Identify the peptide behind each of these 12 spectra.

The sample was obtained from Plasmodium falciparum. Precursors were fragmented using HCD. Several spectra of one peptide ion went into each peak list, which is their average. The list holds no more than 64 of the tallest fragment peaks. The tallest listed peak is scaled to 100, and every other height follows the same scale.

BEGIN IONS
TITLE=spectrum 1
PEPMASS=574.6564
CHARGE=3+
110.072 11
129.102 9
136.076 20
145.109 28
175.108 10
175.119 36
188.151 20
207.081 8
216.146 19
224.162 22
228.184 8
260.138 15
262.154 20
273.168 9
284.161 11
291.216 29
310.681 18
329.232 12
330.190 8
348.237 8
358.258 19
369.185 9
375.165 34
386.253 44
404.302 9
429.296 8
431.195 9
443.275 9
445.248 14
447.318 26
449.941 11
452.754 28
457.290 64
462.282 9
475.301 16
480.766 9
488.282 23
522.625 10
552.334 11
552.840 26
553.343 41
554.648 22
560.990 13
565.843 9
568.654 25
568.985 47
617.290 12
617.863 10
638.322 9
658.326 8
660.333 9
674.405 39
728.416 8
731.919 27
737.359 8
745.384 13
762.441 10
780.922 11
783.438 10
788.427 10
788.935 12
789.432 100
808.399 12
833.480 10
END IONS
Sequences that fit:
1) (itraq4)-DDLEK(itraq4)AWEK(itraq4)R (99%)
Chemical formula: C68[13C]9H124N19[15N]3O22
Backbone bonds with an ion: 8 of 9
What each peak is: 145.109: cleaved tag | 175.119: y1 | 224.162: y2²⁺ | 260.138: b1 | 375.165: b2 | 445.248: b5²⁺ | 447.318: y2 | 449.941: y8³⁺ | 480.766: b6²⁺ | 488.282: y9³⁺ | 553.343: y6²⁺ | 568.654: p-H2O³⁺ | 568.985: p-NH3³⁺ | 617.290: b4 | 617.863: y7²⁺ | 674.405: y8²⁺ | 731.919: y9²⁺ | 762.441: y4 | 833.480: y5

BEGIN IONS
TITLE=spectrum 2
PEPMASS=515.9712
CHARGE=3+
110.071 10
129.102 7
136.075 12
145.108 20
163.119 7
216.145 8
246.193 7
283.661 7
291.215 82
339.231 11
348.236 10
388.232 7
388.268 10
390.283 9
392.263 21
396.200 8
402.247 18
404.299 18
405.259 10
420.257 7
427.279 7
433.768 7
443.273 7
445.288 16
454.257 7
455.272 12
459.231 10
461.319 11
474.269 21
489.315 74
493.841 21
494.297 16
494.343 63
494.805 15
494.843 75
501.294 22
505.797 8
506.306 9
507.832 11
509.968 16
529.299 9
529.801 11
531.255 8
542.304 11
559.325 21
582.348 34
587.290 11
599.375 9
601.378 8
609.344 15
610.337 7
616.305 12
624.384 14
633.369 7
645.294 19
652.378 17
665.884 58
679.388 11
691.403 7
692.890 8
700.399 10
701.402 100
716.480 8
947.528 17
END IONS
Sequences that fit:
1) (itraq4)-ALNRPPTYPTK(itraq4) (99%)
Chemical formula: C65[13C]6H116N18[15N]2O18
Backbone bonds with an ion: 8 of 10
What each peak is: 136.075: imm(Y) | 145.108: cleaved tag | 216.145: b1 | 291.215: y1 | 392.263: y2 | 443.273: b3 | 474.269: y7²⁺ | 489.315: y3 | 509.968: p-H2O³⁺ | 529.299: b8²⁺ | 529.801: b8²⁺+i | 582.348: b4-NH3 | 599.375: b4 | 609.344: y9²⁺ | 652.378: y4 | 665.884: y10²⁺ | 947.528: y7

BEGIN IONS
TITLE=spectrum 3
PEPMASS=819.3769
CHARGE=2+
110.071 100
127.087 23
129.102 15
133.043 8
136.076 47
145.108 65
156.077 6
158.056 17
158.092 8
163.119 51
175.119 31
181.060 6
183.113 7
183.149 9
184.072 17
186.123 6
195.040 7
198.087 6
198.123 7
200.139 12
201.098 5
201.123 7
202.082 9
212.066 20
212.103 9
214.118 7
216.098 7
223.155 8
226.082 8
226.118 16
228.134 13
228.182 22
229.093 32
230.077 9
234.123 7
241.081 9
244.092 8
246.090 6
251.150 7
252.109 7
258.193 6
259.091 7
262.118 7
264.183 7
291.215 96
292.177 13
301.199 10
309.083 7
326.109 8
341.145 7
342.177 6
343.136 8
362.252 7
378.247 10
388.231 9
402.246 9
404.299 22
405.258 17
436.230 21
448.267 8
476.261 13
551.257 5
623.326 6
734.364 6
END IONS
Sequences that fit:
1) (itraq4)-FYQNNFEDNFR (90%)
Chemical formula: C72[13C]3H100N19[15N]O22
Backbone bonds with an ion: 4 of 10
What each peak is: 136.076: imm(Y) | 145.108: cleaved tag | 158.092: y1-NH3 | 175.119: y1 | 264.183: a1 | 292.177: b1 | 436.230: y3 | 551.257: y4

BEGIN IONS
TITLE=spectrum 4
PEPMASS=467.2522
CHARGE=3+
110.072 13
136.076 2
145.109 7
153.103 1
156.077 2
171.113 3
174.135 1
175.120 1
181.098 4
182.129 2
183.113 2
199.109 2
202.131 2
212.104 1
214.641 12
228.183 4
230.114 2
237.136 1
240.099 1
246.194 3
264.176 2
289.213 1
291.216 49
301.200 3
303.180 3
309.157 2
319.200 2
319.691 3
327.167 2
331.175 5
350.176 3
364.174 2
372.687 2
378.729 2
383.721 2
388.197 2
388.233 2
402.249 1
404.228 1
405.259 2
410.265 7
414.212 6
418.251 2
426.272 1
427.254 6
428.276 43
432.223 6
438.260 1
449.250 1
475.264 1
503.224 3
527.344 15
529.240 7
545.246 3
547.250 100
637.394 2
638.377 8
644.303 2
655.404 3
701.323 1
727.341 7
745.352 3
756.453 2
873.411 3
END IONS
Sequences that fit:
1) (itraq4)-GETDPTQVHK(itraq4) (99%)
Chemical formula: C54[13C]6H98N16[15N]2O20
Backbone bonds with an ion: 9 of 9
What each peak is: 110.072: imm(H) | 145.109: cleaved tag | 171.113: internal PT-CO | 174.135: a1 | 181.098: internal PT-H2O | 199.109: internal PT | 202.131: b1 | 212.104: internal TQ-H2O | 214.641: y2²⁺ | 230.114: internal TQ | 237.136: internal VH | 264.176: y3²⁺ | 291.216: y1 | 303.180: a2 | 309.157: internal PTQ-H2O | 319.691: y4-NH3²⁺ | 327.167: internal PTQ | 331.175: b2 | 378.729: y5²⁺ | 404.228: a3 | 410.265: y2-H2O | 414.212: b3-H2O | 418.251: y6-H2O²⁺ | 427.254: y6²⁺ | 428.276: y2 | 432.223: b3 | 527.344: y3 | 529.240: b4-H2O | 547.250: b4 | 637.394: y4-H2O | 638.377: y4-NH3 | 644.303: b5 | 655.404: y4 | 727.341: b6-H2O | 745.352: b6 | 756.453: y5 | 873.411: b7

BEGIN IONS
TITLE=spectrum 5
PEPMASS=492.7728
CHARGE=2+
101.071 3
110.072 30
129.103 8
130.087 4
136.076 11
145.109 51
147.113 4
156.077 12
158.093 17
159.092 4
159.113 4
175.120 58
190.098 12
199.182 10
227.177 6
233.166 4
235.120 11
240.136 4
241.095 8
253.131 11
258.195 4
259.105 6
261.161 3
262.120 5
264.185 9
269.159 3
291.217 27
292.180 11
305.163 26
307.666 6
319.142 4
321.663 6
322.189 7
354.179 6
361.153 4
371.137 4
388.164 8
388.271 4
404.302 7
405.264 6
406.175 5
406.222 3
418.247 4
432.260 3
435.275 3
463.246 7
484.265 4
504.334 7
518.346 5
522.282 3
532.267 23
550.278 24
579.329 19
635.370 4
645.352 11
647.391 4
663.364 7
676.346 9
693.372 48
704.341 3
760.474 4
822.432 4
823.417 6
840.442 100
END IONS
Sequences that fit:
1) (itraq4)-FNGSIFR (99%)
Chemical formula: C43[13C]3H69N12[15N]O11
Backbone bonds with an ion: 6 of 6
What each peak is: 145.109: cleaved tag | 158.093: y1-NH3 | 175.120: y1 | 241.095: internal NGS-H2O | 259.105: internal NGS | 264.185: a1 | 292.180: b1 | 305.163: y2-NH3 | 322.189: y2 | 406.222: b2 | 418.247: y3-NH3 | 435.275: y3 | 463.246: b3 | 484.265: p-NH3²⁺ | 522.282: a4 | 532.267: b4-H2O | 550.278: b4 | 579.329: y5 | 635.370: a5 | 645.352: b5-H2O | 663.364: b5 | 676.346: y6-NH3 | 693.372: y6

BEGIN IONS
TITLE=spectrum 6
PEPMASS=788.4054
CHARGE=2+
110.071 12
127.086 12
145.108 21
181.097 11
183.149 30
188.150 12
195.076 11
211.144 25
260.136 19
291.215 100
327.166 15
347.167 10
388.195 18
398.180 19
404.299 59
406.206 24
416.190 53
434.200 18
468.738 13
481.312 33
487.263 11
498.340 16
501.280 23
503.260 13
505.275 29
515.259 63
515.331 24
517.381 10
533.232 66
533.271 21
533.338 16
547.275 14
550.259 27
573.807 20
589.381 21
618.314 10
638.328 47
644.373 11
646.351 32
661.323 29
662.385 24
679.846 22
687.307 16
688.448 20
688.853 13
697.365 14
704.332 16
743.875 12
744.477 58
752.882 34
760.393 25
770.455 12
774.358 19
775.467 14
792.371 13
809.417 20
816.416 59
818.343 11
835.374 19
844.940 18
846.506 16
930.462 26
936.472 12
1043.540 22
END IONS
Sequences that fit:
1) (itraq4)-DSSVLNPTAWWR (99%)
Chemical formula: C69[13C]3H106N19[15N]O20
Backbone bonds with an ion: 8 of 11
What each peak is: 145.108: cleaved tag | 260.136: b1 | 347.167: b2 | 406.206: a3 | 416.190: b3-H2O | 434.200: b3 | 505.275: a4 | 515.259: b4-H2O | 533.271: b4 | 547.275: y3 | 618.314: y4 | 646.351: b5 | 760.393: b6 | 816.416: y6 | 930.462: y7 | 1043.540: y8

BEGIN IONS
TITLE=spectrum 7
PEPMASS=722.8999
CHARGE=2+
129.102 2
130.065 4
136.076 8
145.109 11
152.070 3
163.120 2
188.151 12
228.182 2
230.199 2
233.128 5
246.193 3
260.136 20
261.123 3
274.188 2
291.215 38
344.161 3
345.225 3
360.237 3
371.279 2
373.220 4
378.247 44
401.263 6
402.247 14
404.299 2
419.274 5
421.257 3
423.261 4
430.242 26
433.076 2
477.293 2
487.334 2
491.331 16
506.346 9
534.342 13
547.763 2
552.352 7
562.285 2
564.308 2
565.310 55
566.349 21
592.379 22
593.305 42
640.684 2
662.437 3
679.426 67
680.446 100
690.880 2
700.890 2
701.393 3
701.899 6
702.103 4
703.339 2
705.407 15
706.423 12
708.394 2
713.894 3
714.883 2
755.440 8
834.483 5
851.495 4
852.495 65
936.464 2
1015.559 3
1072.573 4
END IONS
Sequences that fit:
1) (itraq4)-DIGYPYTISK(itraq4) (99%)
Chemical formula: C62[13C]6H105N13[15N]2O19
Backbone bonds with an ion: 9 of 9
What each peak is: 136.076: imm(Y) | 145.109: cleaved tag | 233.128: internal YP-CO | 260.136: b1 | 261.123: internal YP | 274.188: y1-NH3 | 291.215: y1 | 345.225: a2 | 360.237: y2-H2O | 373.220: b2 | 378.247: y2 | 402.247: a3 | 430.242: b3 | 491.331: y3 | 562.285: internal PYTIS | 565.310: a4 | 592.379: y4 | 593.305: b4 | 713.894: p-H2O²⁺ | 755.440: y5 | 834.483: y6-H2O | 852.495: y6 | 936.464: b7-H2O | 1015.559: y7 | 1072.573: y8

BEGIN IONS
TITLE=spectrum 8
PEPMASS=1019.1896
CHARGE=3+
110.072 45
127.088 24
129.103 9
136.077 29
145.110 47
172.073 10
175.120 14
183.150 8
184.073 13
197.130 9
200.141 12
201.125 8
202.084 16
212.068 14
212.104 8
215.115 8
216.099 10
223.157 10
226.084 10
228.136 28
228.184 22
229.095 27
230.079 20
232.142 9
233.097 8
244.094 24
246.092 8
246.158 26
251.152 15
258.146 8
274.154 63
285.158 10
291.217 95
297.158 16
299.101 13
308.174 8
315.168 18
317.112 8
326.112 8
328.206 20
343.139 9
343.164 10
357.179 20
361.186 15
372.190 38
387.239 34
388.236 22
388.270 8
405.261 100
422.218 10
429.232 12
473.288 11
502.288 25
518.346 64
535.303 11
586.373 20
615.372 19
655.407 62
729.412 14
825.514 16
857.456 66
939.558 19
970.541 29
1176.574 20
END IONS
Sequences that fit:
1) (itraq4)-EININELLNDSMNNNMINGIHLNK(itraq4) (90%)
Chemical formula: C123[13C]6H215N37[15N]2O42S2
Backbone bonds with an ion: 10 of 23
What each peak is: 110.072: imm(H) | 145.110: cleaved tag | 172.073: internal NG | 200.141: internal IN-CO | 202.084: internal ND-CO | 216.099: internal NE-CO | 223.157: internal IH-CO | 226.084: internal NE-H2O | 228.136: internal IN | 229.095: internal NN | 230.079: internal ND | 244.094: internal NE | 246.092: internal MN | 246.158: a1 | 251.152: internal IH | 274.154: b1 | 285.158: internal ING | 291.217: y1 | 299.101: internal NDS-H2O | 308.174: internal GIH | 317.112: internal NDS | 328.206: y4²⁺ | 343.139: internal NNN | 343.164: internal LND | 357.179: internal INE | 387.239: b2 | 388.236: y2-NH3 | 405.261: y2 | 422.218: internal NGIH | 473.288: a3 | 518.346: y3 | 655.407: y4 | 825.514: y6 | 857.456: b6 | 939.558: y7 | 970.541: b7

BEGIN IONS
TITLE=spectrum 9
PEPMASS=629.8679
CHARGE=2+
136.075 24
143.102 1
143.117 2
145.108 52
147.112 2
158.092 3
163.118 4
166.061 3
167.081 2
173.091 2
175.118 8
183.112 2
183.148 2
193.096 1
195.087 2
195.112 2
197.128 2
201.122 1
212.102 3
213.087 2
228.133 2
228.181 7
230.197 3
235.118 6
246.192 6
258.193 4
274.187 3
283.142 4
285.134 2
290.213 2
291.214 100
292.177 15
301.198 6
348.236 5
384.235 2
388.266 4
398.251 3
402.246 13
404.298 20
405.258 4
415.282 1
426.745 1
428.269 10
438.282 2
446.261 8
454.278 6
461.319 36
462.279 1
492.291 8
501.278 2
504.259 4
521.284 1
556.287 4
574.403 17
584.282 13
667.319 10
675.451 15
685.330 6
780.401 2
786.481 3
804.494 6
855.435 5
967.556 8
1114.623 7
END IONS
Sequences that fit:
1) (itraq4)-FYETLGIK(itraq4) (99%)
Chemical formula: C55[13C]6H95N11[15N]2O15
Backbone bonds with an ion: 7 of 7
What each peak is: 136.075: imm(Y) | 145.108: cleaved tag | 274.187: y1-NH3 | 291.214: y1 | 292.177: b1 | 404.298: y2 | 461.319: y3 | 556.287: a3 | 574.403: y4 | 584.282: b3 | 667.319: b4-H2O | 675.451: y5 | 685.330: b4 | 780.401: b5-H2O | 786.481: y6-H2O | 804.494: y6 | 855.435: b6 | 967.556: y7

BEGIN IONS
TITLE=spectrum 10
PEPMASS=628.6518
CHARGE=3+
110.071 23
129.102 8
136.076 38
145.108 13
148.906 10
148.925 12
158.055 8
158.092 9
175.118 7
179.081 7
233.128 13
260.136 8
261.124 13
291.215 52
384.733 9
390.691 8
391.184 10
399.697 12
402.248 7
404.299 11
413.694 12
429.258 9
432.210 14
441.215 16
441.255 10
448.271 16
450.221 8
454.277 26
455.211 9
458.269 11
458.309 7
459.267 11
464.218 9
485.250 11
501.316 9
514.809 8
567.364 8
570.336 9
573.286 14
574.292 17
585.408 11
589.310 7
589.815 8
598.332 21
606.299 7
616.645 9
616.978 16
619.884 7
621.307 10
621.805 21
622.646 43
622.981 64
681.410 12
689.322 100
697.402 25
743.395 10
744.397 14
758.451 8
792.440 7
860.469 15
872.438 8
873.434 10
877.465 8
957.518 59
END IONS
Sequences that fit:
1) (itraq4)-DLSNDHTPYVLFYR (99%)
Chemical formula: C84[13C]3H126N21[15N]O25
Backbone bonds with an ion: 10 of 13
What each peak is: 110.071: imm(H) | 136.076: imm(Y) | 145.108: cleaved tag | 158.092: y1-NH3 | 175.118: y1 | 233.128: internal PY-CO | 260.136: b1 | 261.124: internal PY | 413.694: b6²⁺ | 455.211: b7-H2O²⁺ | 464.218: b7²⁺ | 485.250: y3 | 574.292: b4 | 589.310: y9-H2O²⁺ | 589.815: y9-H2O²⁺+i | 598.332: y4 | 622.646: p-H2O³⁺ | 622.981: p-NH3³⁺ | 689.322: b5 | 697.402: y5 | 860.469: y6 | 957.518: y7

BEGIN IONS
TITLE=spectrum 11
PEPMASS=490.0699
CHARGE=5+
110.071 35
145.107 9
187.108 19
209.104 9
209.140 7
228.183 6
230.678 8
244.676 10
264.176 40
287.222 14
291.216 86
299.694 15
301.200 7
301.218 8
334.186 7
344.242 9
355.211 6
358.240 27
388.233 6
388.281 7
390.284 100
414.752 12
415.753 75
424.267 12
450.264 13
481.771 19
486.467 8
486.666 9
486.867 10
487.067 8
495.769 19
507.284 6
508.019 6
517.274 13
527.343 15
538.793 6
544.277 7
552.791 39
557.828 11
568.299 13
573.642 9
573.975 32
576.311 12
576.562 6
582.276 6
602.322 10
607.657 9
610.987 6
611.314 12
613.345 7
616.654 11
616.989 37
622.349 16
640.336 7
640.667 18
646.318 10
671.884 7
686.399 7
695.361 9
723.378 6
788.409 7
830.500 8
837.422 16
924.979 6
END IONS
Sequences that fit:
1) (itraq4)-AK(itraq4)INDC(cam)NVEK(itraq4)DEAHVK(itraq4) (99%)
Chemical formula: C93[13C]12H176N28[15N]4O32S
Backbone bonds with an ion: 13 of 15
Organism: Plasmodium falciparum
What each peak is: 110.071: imm(H) | 145.107: cleaved tag | 209.104: internal AH | 244.676: b2²⁺ | 264.176: y3²⁺ | 291.216: y1 | 299.694: y4²⁺ | 301.218: b3²⁺ | 355.211: y5-H2O²⁺ | 358.240: b4²⁺ | 388.233: internal K(itraq4)D | 390.284: y2 | 415.753: b5²⁺ | 486.467: p-H2O⁵⁺ | 486.666: p-NH3⁵⁺ | 486.867: p-NH3⁵⁺+i | 487.067: p-NH3⁵⁺+2i | 495.769: b6²⁺ | 517.274: internal EK(itraq4)D | 527.343: y3 | 544.277: b7-NH3²⁺ | 552.791: b7²⁺ | 557.828: y7²⁺ | 573.975: b11³⁺ | 602.322: b8²⁺ | 613.345: y8-H2O²⁺ | 616.989: b12³⁺ | 622.349: y8²⁺ | 640.667: b13³⁺ | 646.318: internal EK(itraq4)DE | 671.884: y9²⁺ | 830.500: b5 | 924.979: b12²⁺

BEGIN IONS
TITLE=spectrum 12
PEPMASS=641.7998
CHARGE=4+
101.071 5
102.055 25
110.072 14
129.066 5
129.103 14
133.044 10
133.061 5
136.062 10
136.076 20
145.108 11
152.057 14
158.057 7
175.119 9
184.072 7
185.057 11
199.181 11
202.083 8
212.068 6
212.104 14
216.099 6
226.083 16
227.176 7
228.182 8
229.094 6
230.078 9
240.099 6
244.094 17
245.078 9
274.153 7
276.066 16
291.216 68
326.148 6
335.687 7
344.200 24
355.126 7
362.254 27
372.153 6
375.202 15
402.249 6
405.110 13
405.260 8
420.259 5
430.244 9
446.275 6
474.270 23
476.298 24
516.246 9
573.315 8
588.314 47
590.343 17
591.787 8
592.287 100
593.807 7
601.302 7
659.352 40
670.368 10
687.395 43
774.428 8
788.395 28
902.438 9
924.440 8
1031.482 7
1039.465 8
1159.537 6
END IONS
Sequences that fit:
1) (itraq4)-ETVNAENEQIC(cam)DENSPNNAK(itraq4) (99%)
Chemical formula: C97[13C]6H166N30[15N]2O42S
Backbone bonds with an ion: 15 of 19
What each peak is: 101.071: imm(Q) | 102.055: imm(E) | 133.044: imm(C(cam)) | 145.108: cleaved tag | 184.072: internal NS-H2O | 202.083: internal NS | 212.104: internal PN | 216.099: internal EN-CO | 226.083: internal EN-H2O | 229.094: internal NN | 244.094: internal EN | 245.078: internal DE | 274.153: b1 | 276.066: internal C(cam)D | 291.216: y1 | 326.148: internal PNN | 335.687: y5-NH3²⁺ | 344.200: y5²⁺ | 362.254: y2 | 372.153: internal NEQ | 375.202: b2 | 405.110: internal C(cam)DE | 446.275: a3 | 474.270: b3 | 476.298: y3 | 573.315: y4-NH3 | 588.314: b4 | 590.343: y4 | 659.352: b5 | 670.368: y5-NH3 | 687.395: y5 | 774.428: y6 | 788.395: b6 | 902.438: b7 | 1031.482: b8 | 1159.537: b9